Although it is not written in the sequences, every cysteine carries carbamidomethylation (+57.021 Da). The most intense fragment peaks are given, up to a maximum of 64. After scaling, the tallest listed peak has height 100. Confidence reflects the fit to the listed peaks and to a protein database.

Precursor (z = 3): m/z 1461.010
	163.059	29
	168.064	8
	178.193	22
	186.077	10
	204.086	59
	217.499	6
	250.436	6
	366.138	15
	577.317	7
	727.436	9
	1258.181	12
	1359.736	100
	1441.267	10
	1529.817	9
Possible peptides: no peptide assigned
Measured neutral mass: 4380.008 Da

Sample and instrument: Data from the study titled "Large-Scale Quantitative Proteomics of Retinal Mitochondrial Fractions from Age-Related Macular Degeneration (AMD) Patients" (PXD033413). Sample species: Homo sapiens. Sample details: material: retinal pigment epithelium, organelle-enriched fraction; clinical group: early AMD (Minnesota Grading System stage 2). Protein cleavage by trypsin. Tandem mass spectra were obtained on Orbitrap Fusion Lumos.